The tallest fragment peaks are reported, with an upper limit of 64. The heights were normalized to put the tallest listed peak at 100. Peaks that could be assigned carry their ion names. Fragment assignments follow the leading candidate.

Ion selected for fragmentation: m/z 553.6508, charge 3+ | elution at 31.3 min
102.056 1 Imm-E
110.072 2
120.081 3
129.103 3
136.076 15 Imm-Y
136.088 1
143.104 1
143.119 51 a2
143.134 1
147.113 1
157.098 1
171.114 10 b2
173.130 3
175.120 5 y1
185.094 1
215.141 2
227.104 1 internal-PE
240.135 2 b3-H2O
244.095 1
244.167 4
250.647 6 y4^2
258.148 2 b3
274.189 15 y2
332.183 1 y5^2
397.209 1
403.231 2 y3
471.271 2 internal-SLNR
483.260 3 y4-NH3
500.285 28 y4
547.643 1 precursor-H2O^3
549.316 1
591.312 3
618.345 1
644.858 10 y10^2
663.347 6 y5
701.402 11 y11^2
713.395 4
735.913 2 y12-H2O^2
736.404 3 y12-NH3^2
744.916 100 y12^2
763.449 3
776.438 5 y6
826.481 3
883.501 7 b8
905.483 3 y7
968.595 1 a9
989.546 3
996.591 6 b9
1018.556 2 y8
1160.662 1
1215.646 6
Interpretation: GISLNRLELYPEVR (prob. 99%)
Elemental formula: C74H123N21O22
Monoisotopic mass: 1657.9152 Da
Precursor mass error: +9.3 ppm
Intensity explained: 85%
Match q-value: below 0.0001
Neutral mass: 1657.931 Da
Order not shown by the fragments: G1-I2, N5-R6

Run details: Sample conditions: material: cells; genotype: wild type; treatment: electron donor: methanol; dose: 20 mM; medium: sulfate basal medium with cobalt and vitamin B12; time: mid-exponential phase. The sample was digested using trypsin. The mass spectrometer used was Orbitrap Exploris 480, with HCD as the fragmentation method.